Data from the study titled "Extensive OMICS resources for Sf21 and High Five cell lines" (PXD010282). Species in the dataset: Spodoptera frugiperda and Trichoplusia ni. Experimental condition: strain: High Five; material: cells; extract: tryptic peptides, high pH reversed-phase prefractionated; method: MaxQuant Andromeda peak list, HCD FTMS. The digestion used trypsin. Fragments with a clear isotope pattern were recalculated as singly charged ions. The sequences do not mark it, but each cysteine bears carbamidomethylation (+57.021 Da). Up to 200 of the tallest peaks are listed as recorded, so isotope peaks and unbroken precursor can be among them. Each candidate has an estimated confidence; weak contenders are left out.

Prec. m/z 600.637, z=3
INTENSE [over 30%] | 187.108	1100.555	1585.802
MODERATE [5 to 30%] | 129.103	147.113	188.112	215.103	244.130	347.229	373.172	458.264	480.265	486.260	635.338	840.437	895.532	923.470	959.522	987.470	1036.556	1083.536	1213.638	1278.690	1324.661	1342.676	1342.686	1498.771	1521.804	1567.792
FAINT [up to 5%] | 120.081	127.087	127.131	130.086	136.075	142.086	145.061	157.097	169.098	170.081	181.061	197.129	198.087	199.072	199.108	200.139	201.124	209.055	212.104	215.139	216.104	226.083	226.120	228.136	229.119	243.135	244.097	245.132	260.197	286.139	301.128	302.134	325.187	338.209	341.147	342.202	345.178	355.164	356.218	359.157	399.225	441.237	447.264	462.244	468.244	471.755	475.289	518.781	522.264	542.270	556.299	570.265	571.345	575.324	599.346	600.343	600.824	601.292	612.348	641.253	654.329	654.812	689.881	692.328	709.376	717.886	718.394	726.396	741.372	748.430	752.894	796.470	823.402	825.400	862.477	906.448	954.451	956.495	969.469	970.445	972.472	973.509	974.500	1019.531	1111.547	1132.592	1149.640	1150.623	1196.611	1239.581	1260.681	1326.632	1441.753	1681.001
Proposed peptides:
1) DVSGVELLM[+15.9949]NNHQSLK [99%]
Mods: oxidation on M9
Elemental formula: C75H126N22O27S
Monoisotopic mass: 1798.8883 Da
Matched intensity: 73%
Bonds covered: 14 of 15
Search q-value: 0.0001
Precursor neutral mass: 1798.889 Da
Peaks accounted for: y1+ +K at 147.113; y2+ +L at 260.197; y3+ +S at 347.229; y4+ +Q at 475.289; y5+ +H at 612.348; y6+ +N at 726.396; y7+ +N at 840.437; y8+ +M[+15.9949] at 987.470; y9+ +L at 1100.555; y10+ +L at 1213.638; y11+ +E at 1342.676; y12+ +V at 1441.753; y13+ +G at 1498.771; y14+ +S at 1585.802; b2+ +DV at 215.103; b3+ +S at 302.134; b4+ +G at 359.157; y1-H2O+ at 129.103; y1-NH3+ at 130.086; y4-NH3+ at 458.264; y7-NH3+ at 823.402; y8-CH4SO+ at 923.470; y8-NH3+ at 970.445; y9-CH4SO+ at 1036.556; y9-NH3+ at 1083.536; y9-NH3++ at 542.270; y10-CH4SO+ at 1149.640; y10-NH3+ at 1196.611; y11-CH4SO+ at 1278.690; y11-H2O+ at 1324.661; y13-NH3++ at 741.372; y14-CH4SO+ at 1521.804; y14-H2O+ at 1567.792; b4-H2O+ at 341.147; a2+ at 187.108; internal SG at 145.061; internal GV at 157.097; internal SL at 201.124; internal EL-CO at 215.139; internal VSG-H2O at 226.120; internal VE at 229.119; internal EL at 243.135; internal VSG at 244.130; internal GVE at 286.139; internal ELL-H2O at 338.209; internal VEL at 342.202; internal ELL at 356.218; internal SGVE at 373.172; internal GVEL at 399.225; a2+ isotope at 188.112; b2+ isotope at 216.104; internal VSG isotope at 245.132